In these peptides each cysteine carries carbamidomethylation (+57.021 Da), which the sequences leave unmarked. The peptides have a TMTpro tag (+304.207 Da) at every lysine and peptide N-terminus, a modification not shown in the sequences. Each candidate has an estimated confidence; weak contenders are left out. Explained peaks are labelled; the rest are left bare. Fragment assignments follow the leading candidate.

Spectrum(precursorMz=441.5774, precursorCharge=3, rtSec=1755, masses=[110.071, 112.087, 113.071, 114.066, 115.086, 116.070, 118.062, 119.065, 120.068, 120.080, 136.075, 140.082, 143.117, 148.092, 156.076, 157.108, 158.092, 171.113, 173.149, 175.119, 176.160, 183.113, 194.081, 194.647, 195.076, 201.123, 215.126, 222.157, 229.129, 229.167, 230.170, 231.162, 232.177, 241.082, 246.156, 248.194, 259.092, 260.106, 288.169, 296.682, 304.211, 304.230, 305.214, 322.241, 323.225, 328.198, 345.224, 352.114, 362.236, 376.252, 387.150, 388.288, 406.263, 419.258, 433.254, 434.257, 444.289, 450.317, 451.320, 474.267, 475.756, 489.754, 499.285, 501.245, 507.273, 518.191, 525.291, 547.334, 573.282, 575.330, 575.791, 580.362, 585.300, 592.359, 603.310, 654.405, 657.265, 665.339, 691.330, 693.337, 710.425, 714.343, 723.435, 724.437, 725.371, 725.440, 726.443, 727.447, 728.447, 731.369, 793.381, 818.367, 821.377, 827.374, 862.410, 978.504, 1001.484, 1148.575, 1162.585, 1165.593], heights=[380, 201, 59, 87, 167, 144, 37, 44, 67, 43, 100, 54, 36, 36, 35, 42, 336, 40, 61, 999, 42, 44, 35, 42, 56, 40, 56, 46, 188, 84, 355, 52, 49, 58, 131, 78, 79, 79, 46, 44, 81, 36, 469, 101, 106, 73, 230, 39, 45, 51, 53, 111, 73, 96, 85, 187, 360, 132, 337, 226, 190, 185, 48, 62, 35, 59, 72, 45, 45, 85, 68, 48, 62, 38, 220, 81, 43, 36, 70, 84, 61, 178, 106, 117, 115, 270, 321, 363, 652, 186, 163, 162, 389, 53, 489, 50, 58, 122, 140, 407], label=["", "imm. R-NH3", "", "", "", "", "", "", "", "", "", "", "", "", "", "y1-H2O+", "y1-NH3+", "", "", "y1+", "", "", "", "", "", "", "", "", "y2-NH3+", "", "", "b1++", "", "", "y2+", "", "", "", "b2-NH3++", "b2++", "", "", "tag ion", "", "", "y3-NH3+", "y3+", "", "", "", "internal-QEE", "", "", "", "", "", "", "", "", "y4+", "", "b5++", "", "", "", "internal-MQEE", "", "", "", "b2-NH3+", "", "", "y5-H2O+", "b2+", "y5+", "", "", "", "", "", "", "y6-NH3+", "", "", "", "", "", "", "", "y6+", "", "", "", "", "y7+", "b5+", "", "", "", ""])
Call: RMQEEVAR
ID confidence: secure
PTMs: only the fixed ones | Molecular formula: C48[13C]7H96N16[15N]2O17S | Mass error: +0.5 ppm | Matched intensity: 35% | Bond coverage: 7 of 7 | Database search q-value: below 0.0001 | Protein: Plectin (Plec, Q9QXS1) | Residues: 1541-1548 | Species: Mus musculus | Order taken from the database: none

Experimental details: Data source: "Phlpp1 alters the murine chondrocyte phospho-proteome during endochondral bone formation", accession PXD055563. Taxonomy: Mus musculus. The sample: material: chondrocytes; extract: total protein (unenriched); fraction: 05. Cleavage enzyme: trypsin. Instrument: Orbitrap Fusion Lumos.